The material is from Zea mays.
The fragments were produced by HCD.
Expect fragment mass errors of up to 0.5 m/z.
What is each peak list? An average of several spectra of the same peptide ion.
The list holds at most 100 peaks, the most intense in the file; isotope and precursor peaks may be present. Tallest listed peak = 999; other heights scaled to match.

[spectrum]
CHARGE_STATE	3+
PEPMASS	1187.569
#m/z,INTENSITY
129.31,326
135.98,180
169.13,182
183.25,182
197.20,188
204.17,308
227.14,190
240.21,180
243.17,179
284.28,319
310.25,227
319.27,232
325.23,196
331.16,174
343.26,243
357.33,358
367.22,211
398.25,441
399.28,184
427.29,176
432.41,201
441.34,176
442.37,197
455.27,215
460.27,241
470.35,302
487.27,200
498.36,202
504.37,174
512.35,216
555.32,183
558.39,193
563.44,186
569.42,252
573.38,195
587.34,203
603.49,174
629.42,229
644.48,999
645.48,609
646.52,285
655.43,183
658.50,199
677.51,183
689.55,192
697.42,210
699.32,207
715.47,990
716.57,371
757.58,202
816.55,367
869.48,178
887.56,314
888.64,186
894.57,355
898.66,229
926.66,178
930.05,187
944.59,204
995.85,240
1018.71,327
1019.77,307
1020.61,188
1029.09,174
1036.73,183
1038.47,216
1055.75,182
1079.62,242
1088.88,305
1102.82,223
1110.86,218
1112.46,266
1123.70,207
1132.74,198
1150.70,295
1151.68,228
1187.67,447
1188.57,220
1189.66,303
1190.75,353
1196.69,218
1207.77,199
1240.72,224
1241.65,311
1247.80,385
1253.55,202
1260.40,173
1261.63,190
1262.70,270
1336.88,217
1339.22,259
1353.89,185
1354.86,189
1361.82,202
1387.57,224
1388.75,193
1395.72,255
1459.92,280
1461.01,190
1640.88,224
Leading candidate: HTAPGVLSMANAGPNTN(+0.98)GSQFFIC(+57.02)TVATPWLDGK (moderate); alternatively HTAPGVLSMANAGPN(+0.98)TNGSQFFIC(+57.02)TVATPWLDGK (very weak); alternatively HTAPGVLSMANAGPNTNGSQ(+0.98)FFIC(+57.02)TVATPWLDGK (very weak)
These differ only in where the modification sits.
Marked peaks (best match): 715.47 -> y6; 1247.80 -> y11; 716.57 -> y6 isotope; 816.55 -> y7; 894.57 -> b9; 1018.71 -> b21-H2O++; 129.31 -> y1-H2O; 887.56 -> y8; 1241.65 -> y23++; 204.17 -> y2; 1189.66 -> b13-H2O; 1150.70 -> b12; 1079.62 -> b11; 319.27 -> y3; 1151.68 -> b12 isotope; 310.25 -> b3; 432.41 -> y4; 658.50 -> b7-H2O; 1207.77 -> b13; 1132.74 -> b12-H2O; 888.64 -> y8 isotope; 563.44 -> b6